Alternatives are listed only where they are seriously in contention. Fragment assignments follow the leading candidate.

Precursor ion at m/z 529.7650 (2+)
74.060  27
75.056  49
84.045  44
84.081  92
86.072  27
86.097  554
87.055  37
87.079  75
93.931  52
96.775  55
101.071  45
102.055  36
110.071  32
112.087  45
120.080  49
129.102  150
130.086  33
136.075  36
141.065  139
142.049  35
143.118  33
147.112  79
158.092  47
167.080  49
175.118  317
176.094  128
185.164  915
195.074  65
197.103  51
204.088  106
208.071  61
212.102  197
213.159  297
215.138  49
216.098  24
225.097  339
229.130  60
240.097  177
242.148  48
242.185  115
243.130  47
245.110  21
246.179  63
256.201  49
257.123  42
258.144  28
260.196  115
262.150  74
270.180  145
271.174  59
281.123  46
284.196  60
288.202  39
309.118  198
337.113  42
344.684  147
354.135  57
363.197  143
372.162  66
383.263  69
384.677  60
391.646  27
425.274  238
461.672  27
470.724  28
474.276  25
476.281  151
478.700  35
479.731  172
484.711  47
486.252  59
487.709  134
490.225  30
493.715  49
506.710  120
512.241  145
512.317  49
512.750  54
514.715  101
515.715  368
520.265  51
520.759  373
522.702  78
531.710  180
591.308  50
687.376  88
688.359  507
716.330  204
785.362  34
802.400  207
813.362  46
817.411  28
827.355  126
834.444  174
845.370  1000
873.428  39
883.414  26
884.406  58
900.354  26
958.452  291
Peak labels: 175.12 [y1 +R], 262.15 [y2 +S], 363.20 [y3 +T], 476.28 [y4 +L], 591.31 [y5 +D], 688.36 [y6 +P], 344.68 [y6^2+], 802.40 [y7 +N], 257.12 [b2 +(cam)-QA], 884.41 [b8], 240.10 [b2-NH3], 354.14 [b3-NH3], 158.09 [a1], 229.13 [a2], 520.76 [prec-H2O^2+], 74.06 [immonium T], 84.05 [immonium Q-NH3], 86.10 [immonium L/I], 87.06 [immonium N], 101.07 [immonium Q], 112.09 [immonium R-NH3]
ID: (cam)-QANPDLTSR (fair, 65%)
Neutral mass: 1057.515 Da

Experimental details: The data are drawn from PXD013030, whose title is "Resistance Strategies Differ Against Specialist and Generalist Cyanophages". Recorded for this sample: organism: Synechococcus; treatment: cyanophage infection. The digesting enzyme was trypsin. Which instrument and fragmentation? Q Exactive and HCD.